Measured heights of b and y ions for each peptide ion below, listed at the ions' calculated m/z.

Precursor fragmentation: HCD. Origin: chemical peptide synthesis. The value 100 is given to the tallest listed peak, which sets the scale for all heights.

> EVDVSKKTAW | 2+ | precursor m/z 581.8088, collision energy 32
205.097 69 y1
229.118 23 b2
276.134 23 y2
344.145 31 b3
360.706 8 y6^2
410.240 30 y7^2
443.214 6 b4
467.753 68 y8^2
479.764 9 b9^2
505.277 31 y4
517.287 27 y9^2
633.372 32 y5
720.404 100 y6
786.436 7 b7
819.472 30 y7
887.483 8 b8
934.499 96 y8
958.520 24 b9

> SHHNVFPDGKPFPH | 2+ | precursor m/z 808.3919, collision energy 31
156.077 100 y1
225.098 41 b2
253.130 77 y2
362.157 28 b3
476.200 20 b4
497.251 41 y4
575.268 33 b5
625.346 6 y5
682.367 25 y6
696.346 39 y12^2
722.337 30 b6
894.447 41 y8
934.417 7 b8
1041.515 26 y9
1119.533 6 b10
1140.584 10 y10
1254.627 24 y11
1363.654 9 b12
1391.686 11 y12

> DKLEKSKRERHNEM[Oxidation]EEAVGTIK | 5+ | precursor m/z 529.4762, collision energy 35
147.113 35 y1
244.129 16 b2
259.171 6 y5^2
260.197 25 y2
357.213 8 b3
361.245 7 y3
418.266 100 y4
469.932 3 b11^3
486.256 4 b4
497.250 2 y9^2
517.334 44 y5
550.961 20 b13^3
588.372 34 y6
599.972 32 b14^3
642.987 49 b15^3
648.330 8 y16^3
677.341 8 y17^3
686.001 50 b16^3
709.680 24 b17^3
825.937 5 b13^2
899.455 4 b14^2
1028.497 8 b16^2

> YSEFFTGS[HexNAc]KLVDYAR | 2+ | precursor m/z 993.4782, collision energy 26
175.119 9 y1
409.219 100 y3
524.246 27 y4
527.214 13 b4
623.315 14 y5
674.282 10 b5
803.909 10 y12^2
864.494 11 y7
868.430 16 y13^2
1211.627 14 y9
1312.674 37 y10
1459.743 14 y11

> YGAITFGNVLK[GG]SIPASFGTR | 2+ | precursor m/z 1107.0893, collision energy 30
175.119 3 y1
221.092 6 b2
276.167 1 y2
292.129 22 b3
333.188 7 y3
405.213 3 b4
480.257 5 y4
506.261 4 b5
567.289 7 y5
638.326 3 y6
645.862 1 y11^2
653.329 2 b6
710.351 1 b7
735.378 100 y7
824.394 3 b8
848.462 15 y8
854.462 4 y15^2
904.986 5 y16^2
923.462 11 b9
935.495 45 y9
961.528 3 y17^2
997.047 1 y18^2
1036.546 5 b10
1177.632 23 y10
1278.684 5 b11
1290.716 27 y11
1365.716 2 b12
1389.785 8 y12
1478.800 3 b13
1503.828 6 y13
1560.849 17 y14
1707.918 7 y15
1808.965 6 y16

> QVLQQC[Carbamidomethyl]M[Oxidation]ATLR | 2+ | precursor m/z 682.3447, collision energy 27
175.119 41 y1
228.134 72 b2
288.203 21 y2
341.218 39 b3
384.181 5 y6^2
389.251 25 y3
448.210 5 y7^2
460.288 20 y4
469.277 11 b4
512.239 28 y8^2
568.781 55 y9^2
597.336 6 b5
607.323 23 y5
618.315 23 y10^2
767.354 72 y6
895.412 98 y7
1023.471 87 y8
1136.555 100 y9
1235.624 9 y10